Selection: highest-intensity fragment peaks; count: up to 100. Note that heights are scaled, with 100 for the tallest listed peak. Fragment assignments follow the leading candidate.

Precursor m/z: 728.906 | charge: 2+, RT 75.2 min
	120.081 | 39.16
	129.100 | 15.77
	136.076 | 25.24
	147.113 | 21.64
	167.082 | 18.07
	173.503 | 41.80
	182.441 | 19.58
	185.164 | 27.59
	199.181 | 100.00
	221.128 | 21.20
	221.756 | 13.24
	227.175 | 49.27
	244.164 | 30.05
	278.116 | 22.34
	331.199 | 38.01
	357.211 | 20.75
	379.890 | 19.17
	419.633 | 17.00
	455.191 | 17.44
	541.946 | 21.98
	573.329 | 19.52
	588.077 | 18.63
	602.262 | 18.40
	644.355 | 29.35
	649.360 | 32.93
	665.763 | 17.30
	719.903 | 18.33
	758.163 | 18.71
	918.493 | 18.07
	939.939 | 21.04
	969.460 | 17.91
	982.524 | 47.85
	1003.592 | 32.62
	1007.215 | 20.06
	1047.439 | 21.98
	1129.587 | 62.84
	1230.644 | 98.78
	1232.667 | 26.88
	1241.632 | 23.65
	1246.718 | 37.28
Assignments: 147.113 = y1 +K, 244.164 = y2 +P, 331.199 = y3 +S, 573.329 = y5 +LE, 644.355 = y6 +A, 982.524 = y9 +D(-h2o)QL, 1129.587 = y10 +F, 1230.644 = y11 +T, 227.175 = b2 +IL, 199.181 = a2, 719.903 = parent-H2O 2+, 120.081 = immonium F
Ranking:
* ILTFD(-h2o)QLALESPK 0.85
Chemical formula: C68H109N15O20; Precursor neutral mass: 1455.797 Da; Order taken from the database: D5-L7, L9-E10

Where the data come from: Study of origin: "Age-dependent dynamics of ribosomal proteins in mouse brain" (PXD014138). Sample from Mus musculus. Sample conditions: strain: CD-1 IGS. Proteins were cut into peptides with trypsin. Instrument of acquisition: Orbitrap Fusion.